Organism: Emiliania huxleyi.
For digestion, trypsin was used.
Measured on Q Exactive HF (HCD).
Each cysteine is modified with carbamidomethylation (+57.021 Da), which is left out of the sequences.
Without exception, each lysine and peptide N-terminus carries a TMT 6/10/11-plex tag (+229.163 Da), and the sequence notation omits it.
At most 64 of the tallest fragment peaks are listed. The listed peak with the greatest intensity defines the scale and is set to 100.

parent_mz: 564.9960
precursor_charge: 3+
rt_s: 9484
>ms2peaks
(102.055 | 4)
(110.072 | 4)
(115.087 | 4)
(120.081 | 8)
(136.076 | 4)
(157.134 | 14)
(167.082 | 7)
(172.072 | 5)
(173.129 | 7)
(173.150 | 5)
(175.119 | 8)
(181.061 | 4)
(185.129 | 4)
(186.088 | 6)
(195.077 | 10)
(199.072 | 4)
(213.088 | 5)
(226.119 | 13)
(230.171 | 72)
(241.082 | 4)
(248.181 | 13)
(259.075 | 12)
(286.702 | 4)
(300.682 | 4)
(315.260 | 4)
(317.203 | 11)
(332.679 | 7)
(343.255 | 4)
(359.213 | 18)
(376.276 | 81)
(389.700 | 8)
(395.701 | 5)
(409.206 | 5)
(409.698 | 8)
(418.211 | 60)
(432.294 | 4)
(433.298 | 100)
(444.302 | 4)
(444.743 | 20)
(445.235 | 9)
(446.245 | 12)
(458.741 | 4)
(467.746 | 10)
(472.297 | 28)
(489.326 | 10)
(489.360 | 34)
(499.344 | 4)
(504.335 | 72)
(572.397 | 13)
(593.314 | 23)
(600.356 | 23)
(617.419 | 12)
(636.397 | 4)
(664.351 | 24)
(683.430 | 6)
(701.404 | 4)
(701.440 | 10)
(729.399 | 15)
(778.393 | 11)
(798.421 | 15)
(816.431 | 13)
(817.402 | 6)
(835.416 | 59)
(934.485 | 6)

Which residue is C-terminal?
The residue is lysine (K).

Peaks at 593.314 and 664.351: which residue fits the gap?
Observed difference: 71.037. Matching residue: alanine (A). Residue mass: 71.037.

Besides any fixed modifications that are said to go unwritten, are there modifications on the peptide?
No modifications to list.

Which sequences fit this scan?
SEFANGVAAIAGK
How sure: secure, 99%

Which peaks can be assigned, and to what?
  102.06 immonium E
  120.08 immonium F
  157.13 int AI-CO
  172.07 int NG
  185.13 int AI
  186.09 int AN
  230.17 intact tag
  317.20 b1
  376.28 y1
  433.30 y2
  446.25 b2
  504.34 y3
  593.31 b3
  617.42 y4
  664.35 b4
  778.39 b5
  817.40 b6-H2O
  835.42 b6
  934.49 b7
Probably co-isolated: ELQESIEM[Oxidation]LK (3+, m/z 565.32): b2 472.30, y2 489.36, b3 600.36, y3 636.40, b4 729.40, b5 816.43